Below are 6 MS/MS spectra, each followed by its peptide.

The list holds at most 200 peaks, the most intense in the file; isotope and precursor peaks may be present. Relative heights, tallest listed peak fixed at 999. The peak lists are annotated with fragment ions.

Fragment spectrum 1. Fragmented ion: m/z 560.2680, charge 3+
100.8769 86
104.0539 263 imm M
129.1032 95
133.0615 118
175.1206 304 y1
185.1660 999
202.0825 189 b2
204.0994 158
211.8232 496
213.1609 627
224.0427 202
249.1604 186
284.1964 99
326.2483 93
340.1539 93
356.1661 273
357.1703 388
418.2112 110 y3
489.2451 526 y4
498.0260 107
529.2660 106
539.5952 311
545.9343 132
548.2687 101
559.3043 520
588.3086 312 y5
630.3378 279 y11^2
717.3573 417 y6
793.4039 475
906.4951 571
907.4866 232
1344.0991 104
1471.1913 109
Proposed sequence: NSSMVLMAQEVAENR
P(correct): 90%
Could also be: nothing close
Protein match: Phosphate acyltransferase (plsX, P71018)
Order taken from the database: N1-S2, S3-M4, V5-Q9, E13-N14

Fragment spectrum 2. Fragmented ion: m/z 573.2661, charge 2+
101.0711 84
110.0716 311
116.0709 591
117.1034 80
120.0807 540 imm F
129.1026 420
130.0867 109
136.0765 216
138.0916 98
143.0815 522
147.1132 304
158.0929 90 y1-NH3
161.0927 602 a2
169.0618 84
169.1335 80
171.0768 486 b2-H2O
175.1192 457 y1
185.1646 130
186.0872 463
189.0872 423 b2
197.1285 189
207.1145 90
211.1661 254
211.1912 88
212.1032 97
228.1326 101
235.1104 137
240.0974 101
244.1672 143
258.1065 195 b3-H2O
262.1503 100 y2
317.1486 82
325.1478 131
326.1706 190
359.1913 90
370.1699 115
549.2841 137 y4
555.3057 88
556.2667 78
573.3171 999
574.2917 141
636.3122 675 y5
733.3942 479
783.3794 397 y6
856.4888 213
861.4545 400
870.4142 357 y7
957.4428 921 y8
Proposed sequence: STSSFSC[+71.0371]LSR
P(correct): 90%
Could also be: nothing close
Protein match: Keratin, type II cytoskeletal 2 epidermal (KRT2, P35908)

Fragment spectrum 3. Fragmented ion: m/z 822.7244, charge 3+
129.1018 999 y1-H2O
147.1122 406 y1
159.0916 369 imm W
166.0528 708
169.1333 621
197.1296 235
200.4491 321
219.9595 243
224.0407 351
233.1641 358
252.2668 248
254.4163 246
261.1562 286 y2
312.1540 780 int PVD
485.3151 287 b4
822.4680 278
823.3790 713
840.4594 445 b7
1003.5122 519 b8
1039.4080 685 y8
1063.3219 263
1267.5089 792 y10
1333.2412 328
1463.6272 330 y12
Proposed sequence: RISKPEEYPVDLSEDC[+71.0371]WSNK
P(correct): 90%
Could also be: nothing close
Protein match: Nicotinate phosphoribosyltransferase (pncB, O32090)

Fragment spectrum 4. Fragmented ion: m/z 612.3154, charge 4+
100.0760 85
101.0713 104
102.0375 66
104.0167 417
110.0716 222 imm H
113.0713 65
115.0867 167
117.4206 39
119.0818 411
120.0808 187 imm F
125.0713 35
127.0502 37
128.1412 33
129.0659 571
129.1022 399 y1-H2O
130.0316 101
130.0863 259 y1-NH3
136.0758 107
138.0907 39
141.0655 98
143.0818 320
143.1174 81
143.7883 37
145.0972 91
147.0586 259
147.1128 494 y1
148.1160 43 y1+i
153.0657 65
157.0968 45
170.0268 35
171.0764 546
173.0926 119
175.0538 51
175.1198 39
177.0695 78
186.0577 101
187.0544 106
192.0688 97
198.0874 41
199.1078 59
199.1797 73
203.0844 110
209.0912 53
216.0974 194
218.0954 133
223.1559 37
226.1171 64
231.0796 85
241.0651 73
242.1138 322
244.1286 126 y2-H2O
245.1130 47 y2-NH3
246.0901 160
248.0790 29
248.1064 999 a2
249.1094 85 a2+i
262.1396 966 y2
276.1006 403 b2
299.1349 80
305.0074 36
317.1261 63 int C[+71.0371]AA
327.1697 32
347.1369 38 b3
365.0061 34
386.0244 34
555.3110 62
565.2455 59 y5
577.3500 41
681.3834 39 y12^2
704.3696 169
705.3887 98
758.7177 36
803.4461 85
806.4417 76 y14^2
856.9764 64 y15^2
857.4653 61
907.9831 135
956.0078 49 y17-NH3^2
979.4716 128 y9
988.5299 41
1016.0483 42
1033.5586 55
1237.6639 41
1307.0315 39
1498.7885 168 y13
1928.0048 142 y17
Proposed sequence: TC[+71.0371]AATNTTLHLIRPLGFSTDDK
P(correct): 90%
Could also be: nothing close
Protein match: Putative tRNA (cytidine(34)-2'-O)-methyltransferase (cspR, O31590)

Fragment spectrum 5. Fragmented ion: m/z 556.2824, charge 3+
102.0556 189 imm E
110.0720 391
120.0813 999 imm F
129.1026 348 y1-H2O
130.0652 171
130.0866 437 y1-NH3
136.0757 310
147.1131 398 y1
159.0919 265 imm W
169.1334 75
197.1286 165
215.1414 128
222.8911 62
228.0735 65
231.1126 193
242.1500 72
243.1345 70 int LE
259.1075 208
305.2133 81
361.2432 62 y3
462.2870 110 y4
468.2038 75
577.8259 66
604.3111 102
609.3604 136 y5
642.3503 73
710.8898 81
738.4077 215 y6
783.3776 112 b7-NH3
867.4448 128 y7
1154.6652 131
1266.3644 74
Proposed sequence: LNGEWSLEEFTTLK
P(correct): 90%
Could also be: nothing close
Protein match: Benzaldehyde dehydrogenase YfmT (yfmT, O06478)
Order taken from the database: L1-L7, T12-L13

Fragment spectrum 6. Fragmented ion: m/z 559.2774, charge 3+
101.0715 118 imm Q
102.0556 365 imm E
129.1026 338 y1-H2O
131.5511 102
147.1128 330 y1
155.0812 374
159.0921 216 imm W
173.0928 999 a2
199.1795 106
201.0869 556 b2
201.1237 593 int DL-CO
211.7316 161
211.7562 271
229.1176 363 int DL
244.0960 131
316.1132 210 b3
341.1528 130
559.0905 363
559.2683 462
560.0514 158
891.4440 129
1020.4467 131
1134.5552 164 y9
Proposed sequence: AEDLLDQWEDSVKK
P(correct): 90%
Could also be: nothing close
Protein match: Glutamate synthase [NADPH] large chain (gltA, P39812)
Order taken from the database: A1-E2, D6-K13

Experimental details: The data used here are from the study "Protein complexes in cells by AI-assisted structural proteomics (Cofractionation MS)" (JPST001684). The sample material stems from Bacillus subtilis subsp. subtilis str. 168. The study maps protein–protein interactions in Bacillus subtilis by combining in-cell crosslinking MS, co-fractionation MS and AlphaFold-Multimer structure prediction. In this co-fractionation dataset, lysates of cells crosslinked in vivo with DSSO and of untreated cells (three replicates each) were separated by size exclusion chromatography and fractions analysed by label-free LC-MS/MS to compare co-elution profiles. The proteins had been digested by trypsin. The measurements were made on Q Exactive.